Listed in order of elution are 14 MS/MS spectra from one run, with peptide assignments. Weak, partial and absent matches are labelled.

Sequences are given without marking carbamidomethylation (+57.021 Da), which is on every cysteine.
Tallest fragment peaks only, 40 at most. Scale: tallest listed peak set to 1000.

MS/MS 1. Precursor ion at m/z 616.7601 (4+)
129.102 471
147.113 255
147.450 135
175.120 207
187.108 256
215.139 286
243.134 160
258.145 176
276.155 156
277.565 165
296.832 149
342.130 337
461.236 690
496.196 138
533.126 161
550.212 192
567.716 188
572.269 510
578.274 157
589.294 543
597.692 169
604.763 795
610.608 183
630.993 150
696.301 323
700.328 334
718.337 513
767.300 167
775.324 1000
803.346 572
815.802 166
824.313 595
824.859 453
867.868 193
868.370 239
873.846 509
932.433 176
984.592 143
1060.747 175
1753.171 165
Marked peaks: 147.113 [y1] | 276.155 [y2] | 461.236 [y4] | 589.294 [y5] | 718.337 [y6] | 932.433 [y8] | 824.313 [b13 2+] | 873.846 [b14 2+] | 129.102 [y1-H2O] | 258.145 [y2-H2O] | 572.269 [y5-NH3] | 700.328 [y6-H2O] | 604.763 [b10-H3PO4 2+] | 775.324 [b13-H3PO4 2+] | 815.802 [b13-NH3 2+] | 824.859 [b14-H3PO4 2+] | 342.130 [int. PED]
ID: KHQDEKEDS(ph)EPEDVEQGQEK
ID confidence: high
Bonds covered: 7 of 19 | Observed mass: 2463.011 Da

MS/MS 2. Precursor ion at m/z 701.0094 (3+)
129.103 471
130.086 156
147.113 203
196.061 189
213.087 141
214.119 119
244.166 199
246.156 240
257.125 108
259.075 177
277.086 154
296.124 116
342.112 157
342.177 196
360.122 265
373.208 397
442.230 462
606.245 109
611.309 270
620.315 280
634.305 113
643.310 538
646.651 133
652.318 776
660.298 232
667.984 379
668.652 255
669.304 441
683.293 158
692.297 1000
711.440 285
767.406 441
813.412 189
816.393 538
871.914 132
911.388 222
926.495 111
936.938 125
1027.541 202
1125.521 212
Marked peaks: 147.113 [y1] | 711.440 [y6] | 816.393 [y14 2+] | 667.984 [y17 3+] | 214.119 [b2] | 342.177 [b3] | 129.103 [y1-H2O] | 130.086 [y1-NH3] | 767.406 [y14-H3PO4 2+] | 871.914 [y15-NH3 2+]
ID: VNQQPNANDKNS(ph)PPKEIK
ID confidence: high
Bonds covered: 6 of 17 | Observed mass: 2100.006 Da

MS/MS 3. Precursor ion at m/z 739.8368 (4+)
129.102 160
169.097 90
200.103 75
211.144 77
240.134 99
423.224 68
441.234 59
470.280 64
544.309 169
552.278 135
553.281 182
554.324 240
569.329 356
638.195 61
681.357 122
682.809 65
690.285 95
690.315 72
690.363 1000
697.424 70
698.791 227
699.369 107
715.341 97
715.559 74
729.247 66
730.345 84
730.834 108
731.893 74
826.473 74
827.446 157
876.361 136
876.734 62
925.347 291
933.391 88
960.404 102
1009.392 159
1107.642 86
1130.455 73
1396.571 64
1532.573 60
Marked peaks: 569.329 [y5] | 697.424 [y6] | 826.473 [y7] | 470.280 [y8 2+] | 1107.642 [y10] | 554.324 [y10 2+] | 731.893 [y13 2+] | 876.734 [y23 3+] | 200.103 [b2] | 925.347 [b16 2+] | 1009.392 [b18 2+] | 1130.455 [b20 2+] | 129.102 [y1-H2O] | 1396.571 [b13-H3PO4] | 698.791 [b13-H3PO4 2+] | 876.361 [b16-H3PO4 2+] | 960.404 [b18-H3PO4 2+] | 715.341 [p-H3PO4 4+] | 169.097 [int. PA] | 211.144 [int. PL] | 423.224 [int. PPLD]
ID: AQEHTDTGDRSES(ph)PEEPALEKPPLDK
ID confidence: low
Close rivals: AQEHTDTGDRS(ph)ESPEEPALEKPPLDK (very low); AQEHT(ph)DTGDRSESPEEPALEKPPLDK (very low); AQEHTDT(ph)GDRSESPEEPALEKPPLDK (very low)
Too few site-determining ions to place the modification firmly.
Observed mass: 2955.318 Da

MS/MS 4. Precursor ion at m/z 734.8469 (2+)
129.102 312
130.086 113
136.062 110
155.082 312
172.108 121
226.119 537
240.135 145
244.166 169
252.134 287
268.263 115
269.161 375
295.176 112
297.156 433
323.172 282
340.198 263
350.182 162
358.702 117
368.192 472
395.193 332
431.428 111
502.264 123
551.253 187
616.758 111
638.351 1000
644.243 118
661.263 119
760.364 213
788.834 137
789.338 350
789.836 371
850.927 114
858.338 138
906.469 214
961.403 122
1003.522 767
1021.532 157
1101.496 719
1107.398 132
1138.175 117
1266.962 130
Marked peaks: 244.166 [y2] | 638.351 [y6] | 1101.496 [y11] | 551.253 [y11 2+] | 155.082 [b2] | 226.119 [b3] | 297.156 [b4] | 368.192 [b5] | 129.102 [y1-H2O] | 130.086 [y1-NH3] | 906.469 [y10-H3PO4] | 1003.522 [y11-H3PO4] | 502.264 [y11-H3PO4 2+] | 350.182 [b5-H2O] | 269.161 [a4] | 340.198 [a5] | 240.135 [int. PAA] | 395.193 [int. PPAE]
ID: GPAAAPGAAS(ph)PPAEPK
ID confidence: high
Bonds covered: 6 of 15 | Observed mass: 1467.679 Da

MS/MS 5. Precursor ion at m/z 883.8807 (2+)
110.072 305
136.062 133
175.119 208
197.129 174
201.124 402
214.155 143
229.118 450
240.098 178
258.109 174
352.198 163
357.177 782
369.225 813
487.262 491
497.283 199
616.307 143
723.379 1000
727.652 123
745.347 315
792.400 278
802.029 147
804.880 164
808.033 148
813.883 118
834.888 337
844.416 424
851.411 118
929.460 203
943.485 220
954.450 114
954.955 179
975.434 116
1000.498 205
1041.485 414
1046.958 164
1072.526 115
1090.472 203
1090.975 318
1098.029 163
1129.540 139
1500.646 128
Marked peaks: 175.119 [y1] | 487.262 [y4] | 616.307 [y5] | 745.347 [y6] | 844.416 [y7] | 943.485 [y8] | 1072.526 [y9] | 197.129 [b2] | 834.888 [p-H3PO4 2+]
ID: VPSS(ph)DEEVVEEPQSR
ID confidence: low
Close rivals: VPS(ph)SDEEVVEEPQSR (low)
Too few site-determining ions to place the modification firmly.
Observed mass: 1765.747 Da

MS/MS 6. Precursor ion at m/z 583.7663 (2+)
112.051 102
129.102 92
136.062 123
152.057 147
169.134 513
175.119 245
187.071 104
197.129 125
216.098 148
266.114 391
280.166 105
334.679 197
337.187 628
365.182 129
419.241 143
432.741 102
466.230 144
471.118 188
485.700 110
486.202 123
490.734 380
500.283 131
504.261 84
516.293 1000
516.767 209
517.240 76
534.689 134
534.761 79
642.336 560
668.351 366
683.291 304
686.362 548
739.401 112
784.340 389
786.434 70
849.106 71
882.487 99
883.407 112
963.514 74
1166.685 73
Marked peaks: 175.119 [y1] | 419.241 [y3] | 516.293 [y4] | 683.291 [y5] | 784.340 [y6] | 883.407 [y7] | 490.734 [y8 2+] | 187.071 [b2] | 686.362 [y6-H3PO4] | 882.487 [y8-H3PO4] | 266.114 [b3-H2O] | 365.182 [b4-H2O] | 466.230 [b5-H2O] | 169.134 [int. PV-CO] | 197.129 [int. PV]
ID: EGPVTS(ph)PPFR
ID confidence: very high
Bonds covered: 7 of 9 | Observed mass: 1165.518 Da

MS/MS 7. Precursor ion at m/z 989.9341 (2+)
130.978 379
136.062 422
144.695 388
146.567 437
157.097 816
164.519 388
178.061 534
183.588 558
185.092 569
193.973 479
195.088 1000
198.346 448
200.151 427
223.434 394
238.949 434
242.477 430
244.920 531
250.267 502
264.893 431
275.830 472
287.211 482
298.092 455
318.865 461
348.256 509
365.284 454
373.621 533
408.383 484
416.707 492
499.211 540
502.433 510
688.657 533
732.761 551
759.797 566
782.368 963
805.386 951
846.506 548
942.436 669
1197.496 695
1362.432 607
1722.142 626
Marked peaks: 805.386 [y7] | 1197.496 [y10] | 185.092 [b2] | 782.368 [b8] | 157.097 [a2]
ID: SPPDQSAVPNT(ph)PPST(ph)PVK
ID confidence: low
Close rivals: SPPDQSAVPNT(ph)PPS(ph)TPVK (very low)
Too few site-determining ions to place the modification firmly.
Observed mass: 1977.854 Da

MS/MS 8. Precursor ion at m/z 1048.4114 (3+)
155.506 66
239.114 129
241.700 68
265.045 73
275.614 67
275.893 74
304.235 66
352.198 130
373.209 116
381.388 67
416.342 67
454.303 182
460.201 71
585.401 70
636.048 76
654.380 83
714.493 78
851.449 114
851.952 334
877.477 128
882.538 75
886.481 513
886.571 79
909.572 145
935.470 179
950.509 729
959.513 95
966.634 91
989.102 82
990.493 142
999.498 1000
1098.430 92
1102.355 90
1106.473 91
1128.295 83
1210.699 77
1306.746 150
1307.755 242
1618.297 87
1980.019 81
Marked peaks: 373.209 [y3] | 239.114 [b2] | 352.198 [b3]
ID: THIVFAS(ph)DNESETEETSTQEQS(ph)CPEK
ID confidence: very low
Close rivals: THIVFAS(ph)DNESETEETS(ph)TQEQSCPEK (very low); THIVFAS(ph)DNES(ph)ETEETSTQEQSCPEK (very low); THIVFASDNES(ph)ETEETSTQEQS(ph)CPEK (very low)
Too few site-determining ions to place the modification firmly.
Observed mass: 3142.212 Da

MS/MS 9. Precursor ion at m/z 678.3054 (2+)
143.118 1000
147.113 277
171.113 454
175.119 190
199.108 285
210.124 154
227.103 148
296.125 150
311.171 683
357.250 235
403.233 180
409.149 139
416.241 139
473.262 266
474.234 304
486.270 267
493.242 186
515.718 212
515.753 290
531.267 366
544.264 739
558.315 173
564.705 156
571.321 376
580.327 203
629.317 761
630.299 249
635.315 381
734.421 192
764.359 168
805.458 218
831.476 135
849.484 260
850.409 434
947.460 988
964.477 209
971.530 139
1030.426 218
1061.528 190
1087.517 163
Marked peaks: 147.113 [y1] | 357.250 [y3] | 850.409 [y7] | 947.460 [y8] | 474.234 [y8 2+] | 171.113 [b2] | 409.149 [b4] | 849.484 [y8-H3PO4] | 515.753 [y9-H3PO4 2+] | 1087.517 [y10-H3PO4] | 544.264 [y10-H3PO4 2+] | 210.124 [b3-H2O] | 311.171 [b4-H3PO4] | 143.118 [a2] | 629.317 [p-H3PO4 2+]
ID: GIGT(ph)PPNTT(ph)PIK
ID confidence: moderate
Close rivals: GIGT(ph)PPNT(ph)TPIK (very low)
Too few site-determining ions to place the modification firmly.
Observed mass: 1354.596 Da

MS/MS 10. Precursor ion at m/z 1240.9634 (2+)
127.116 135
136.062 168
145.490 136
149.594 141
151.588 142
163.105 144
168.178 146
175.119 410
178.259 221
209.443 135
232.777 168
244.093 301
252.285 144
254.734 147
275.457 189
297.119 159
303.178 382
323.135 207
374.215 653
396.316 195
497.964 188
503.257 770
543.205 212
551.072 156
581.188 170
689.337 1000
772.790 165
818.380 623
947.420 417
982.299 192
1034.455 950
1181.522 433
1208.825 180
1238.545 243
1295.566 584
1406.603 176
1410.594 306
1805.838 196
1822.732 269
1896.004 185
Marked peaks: 175.119 [y1] | 303.178 [y2] | 374.215 [y3] | 503.257 [y4] | 689.337 [y5] | 818.380 [y6] | 947.420 [y7] | 1034.455 [y8] | 1181.522 [y9] | 1238.545 [y10] | 1295.566 [y11] | 1410.594 [y12] | 1822.732 [y17-H3PO4] | 543.205 [b5-H2O] | 244.093 [int. QD]
ID: ETQDSGS(ph)GNDDGGFSEEWEAQR
ID confidence: moderate
Close rivals: ETQDS(ph)GSGNDDGGFSEEWEAQR (very low); ET(ph)QDSGSGNDDGGFSEEWEAQR (very low)
Too few site-determining ions to place the modification firmly.
Observed mass: 2479.912 Da

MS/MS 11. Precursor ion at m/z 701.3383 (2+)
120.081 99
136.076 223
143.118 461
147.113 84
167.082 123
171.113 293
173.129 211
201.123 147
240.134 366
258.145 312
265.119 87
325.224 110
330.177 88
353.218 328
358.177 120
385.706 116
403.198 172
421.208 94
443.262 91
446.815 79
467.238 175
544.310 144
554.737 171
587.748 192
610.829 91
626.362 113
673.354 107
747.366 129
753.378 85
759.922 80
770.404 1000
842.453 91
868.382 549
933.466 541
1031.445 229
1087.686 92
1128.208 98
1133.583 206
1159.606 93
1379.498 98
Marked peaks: 147.113 [y1] | 868.382 [y7] | 1031.445 [y8] | 171.113 [b2] | 258.145 [b3] | 330.177 [y3-H3PO4] | 443.262 [y4-H3PO4] | 544.310 [y5-H3PO4] | 673.354 [y6-H3PO4] | 770.404 [y7-H3PO4] | 385.706 [y7-H3PO4 2+] | 933.466 [y8-H3PO4] | 467.238 [y8-H3PO4 2+] | 1133.583 [y10-H3PO4] | 240.134 [b3-H2O] | 353.218 [b4-H2O] | 143.118 [a2] | 173.129 [int. IS-CO] | 201.123 [int. IS] | 136.076 [immonium Y]
ID: GISIYPETLS(ph)NK
ID confidence: very high
Bonds covered: 5 of 11 | Observed mass: 1400.662 Da

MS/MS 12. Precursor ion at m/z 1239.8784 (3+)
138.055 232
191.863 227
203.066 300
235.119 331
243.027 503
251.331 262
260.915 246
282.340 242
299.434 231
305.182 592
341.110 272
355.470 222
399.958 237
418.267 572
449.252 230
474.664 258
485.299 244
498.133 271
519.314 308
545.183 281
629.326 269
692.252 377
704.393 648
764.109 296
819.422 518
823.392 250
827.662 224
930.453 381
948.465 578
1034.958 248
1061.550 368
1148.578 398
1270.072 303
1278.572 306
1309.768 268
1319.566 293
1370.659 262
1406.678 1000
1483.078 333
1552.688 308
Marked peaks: 305.182 [y3] | 418.267 [y4] | 519.314 [y5] | 704.393 [y7] | 819.422 [y8] | 948.465 [y9] | 1061.550 [y10] | 1148.578 [y11] | 1406.678 [y14] | 203.066 [b2] | 930.453 [y9-H2O] | 1278.572 [y25-H3PO4 2+] | 545.183 [b6-H2O] | 692.252 [b7-H2O] | 235.119 [int. PH]
ID: SDSSEGFLQLPHQDS(ph)QDSSSVGSNSLEDGQTLGTK
ID confidence: very low
Close rivals: SDSS(ph)EGFLQLPHQDSQDSSSVGSNSLEDGQTLGTK (very low); SDSSEGFLQLPHQDSQDS(ph)SSVGSNSLEDGQTLGTK (very low); SDSSEGFLQLPHQDSQDSS(ph)SVGSNSLEDGQTLGTK (very low)
Too few site-determining ions to place the modification firmly.
Observed mass: 3716.613 Da

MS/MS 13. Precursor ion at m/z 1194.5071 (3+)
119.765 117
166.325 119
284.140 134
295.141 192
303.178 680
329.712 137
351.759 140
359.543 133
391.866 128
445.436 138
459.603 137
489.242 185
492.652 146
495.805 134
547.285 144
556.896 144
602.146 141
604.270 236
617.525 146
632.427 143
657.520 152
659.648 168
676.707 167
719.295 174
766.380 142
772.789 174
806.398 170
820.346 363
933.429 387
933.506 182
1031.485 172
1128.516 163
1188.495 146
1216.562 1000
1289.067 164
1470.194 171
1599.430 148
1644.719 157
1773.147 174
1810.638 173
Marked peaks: 303.178 [y2] | 489.242 [y4] | 604.270 [y5] | 719.295 [y6] | 820.346 [y7] | 933.429 [y8] | 1216.562 [y10] | 1031.485 [b9] | 933.506 [b9-H3PO4] | 1188.495 [p-H2O 3+] | 284.140 [int. PW]
ID: GKET(ph)PEPLVEEGPQS(ph)PEGESQPWLTDDADQR
ID confidence: low
Close rivals: GKET(ph)PEPLVEEGPQSPEGES(ph)QPWLTDDADQR (very low)
Too few site-determining ions to place the modification firmly.
Observed mass: 3580.499 Da

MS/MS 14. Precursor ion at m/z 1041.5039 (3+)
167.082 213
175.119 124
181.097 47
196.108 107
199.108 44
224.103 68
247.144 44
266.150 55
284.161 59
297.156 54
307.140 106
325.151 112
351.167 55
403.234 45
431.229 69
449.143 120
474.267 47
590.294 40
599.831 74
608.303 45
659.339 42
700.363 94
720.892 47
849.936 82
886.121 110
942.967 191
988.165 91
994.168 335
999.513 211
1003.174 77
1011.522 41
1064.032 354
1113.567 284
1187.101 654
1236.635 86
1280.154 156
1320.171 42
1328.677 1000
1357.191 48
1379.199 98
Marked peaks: 175.119 [y1] | 403.234 [y3] | 474.267 [y4] | 700.363 [y6] | 599.831 [y11 2+] | 720.892 [y13 2+] | 849.936 [y15 2+] | 942.967 [y17 2+] | 999.513 [y18 2+] | 1064.032 [y19 2+] | 1113.567 [y20 2+] | 1187.101 [y21 2+] | 1236.635 [y22 2+] | 1280.154 [y23 2+] | 1328.677 [y24 2+] | 1379.199 [y25 2+] | 1011.522 [y9-NH3] | 1320.171 [y24-NH3 2+] | 449.143 [b4-H2O] | 181.097 [int. PT-H2O] | 199.108 [int. PT] | 247.144 [int. VF] | 266.150 [int. PSV-H2O] | 284.161 [int. PSV] | 431.229 [int. PSVF] | 659.339 [int. PSVFVE]
ID: TS(ph)PTPSVFVELGEEELEAVTARPEAVER
ID confidence: high
Close rivals: T(ph)SPTPSVFVELGEEELEAVTARPEAVER (very low)
Too few site-determining ions to place the modification firmly.
Bonds covered: 16 of 27 | Observed mass: 3121.490 Da

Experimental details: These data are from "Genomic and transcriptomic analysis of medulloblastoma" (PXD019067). The material is from Mus musculus. Conditions of this sample: material: cerebellar neural progenitor cells (primary culture); extract: phosphopeptides. The enzyme used for digestion was trypsin. The instrument in this experiment was LTQ Orbitrap Elite.